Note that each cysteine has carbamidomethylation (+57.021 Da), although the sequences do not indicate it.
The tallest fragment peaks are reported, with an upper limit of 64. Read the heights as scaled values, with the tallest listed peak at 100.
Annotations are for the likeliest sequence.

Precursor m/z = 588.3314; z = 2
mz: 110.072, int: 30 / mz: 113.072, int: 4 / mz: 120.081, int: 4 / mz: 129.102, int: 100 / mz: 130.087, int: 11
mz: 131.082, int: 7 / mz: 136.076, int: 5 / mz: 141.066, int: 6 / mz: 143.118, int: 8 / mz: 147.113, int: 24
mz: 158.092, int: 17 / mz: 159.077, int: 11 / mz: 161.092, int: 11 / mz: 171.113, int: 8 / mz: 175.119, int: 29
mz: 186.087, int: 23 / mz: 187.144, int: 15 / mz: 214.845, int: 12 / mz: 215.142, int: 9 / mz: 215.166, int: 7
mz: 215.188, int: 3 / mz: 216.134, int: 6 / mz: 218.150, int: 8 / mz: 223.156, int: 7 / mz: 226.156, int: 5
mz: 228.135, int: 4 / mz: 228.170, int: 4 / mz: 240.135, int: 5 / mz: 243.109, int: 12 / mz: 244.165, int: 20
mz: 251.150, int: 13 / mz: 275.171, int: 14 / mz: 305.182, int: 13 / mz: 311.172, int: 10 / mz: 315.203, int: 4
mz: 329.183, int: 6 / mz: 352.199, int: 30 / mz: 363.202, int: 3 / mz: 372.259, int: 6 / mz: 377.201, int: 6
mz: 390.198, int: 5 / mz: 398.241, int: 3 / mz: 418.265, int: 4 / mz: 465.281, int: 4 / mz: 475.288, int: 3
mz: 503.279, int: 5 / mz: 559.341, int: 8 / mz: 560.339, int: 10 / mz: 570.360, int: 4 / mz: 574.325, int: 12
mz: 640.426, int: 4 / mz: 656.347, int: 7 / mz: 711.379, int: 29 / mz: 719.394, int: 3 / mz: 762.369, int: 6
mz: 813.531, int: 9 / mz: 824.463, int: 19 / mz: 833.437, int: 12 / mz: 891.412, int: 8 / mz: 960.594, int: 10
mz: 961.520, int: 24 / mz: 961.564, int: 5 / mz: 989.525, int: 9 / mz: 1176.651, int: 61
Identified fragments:
mz,ion
147.113,y1
218.150,y2
275.171,y3
390.198,y4
503.279,y5
574.325,y6
711.379,y7
824.463,y8
961.520,y9
215.142,b2
352.199,b3
465.281,b4
129.102,y1-H2O
130.087,y1-NH3
187.144,a2
110.072,Imm-H
ID: TLHLHALDGAK, probability 0.99
Mods: none | Formula: C52H86N16O15 | Calculated mass: 1174.6459 Da | Precursor error: +2.0 ppm | Explained intensity: 43% | Source protein: NAD-dependent epimerase/dehydratase domain-containing protein (LOC100822430, I1HFI1) | Species: Brachypodium distachyon | Measured neutral mass: 1174.648 Da

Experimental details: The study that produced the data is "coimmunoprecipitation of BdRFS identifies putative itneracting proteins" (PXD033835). The sample was taken from Brachypodium distachyon. Conditions of this sample: material: leaf; health: healthy; extract: co-immunoprecipitation eluate, in-gel trypsin digest. Digest: trypsin. Data were collected on Q Exactive HF. These are deconvoluted peaks, so an ion of higher charge, the precursor included, can appear at its 1+ m/z.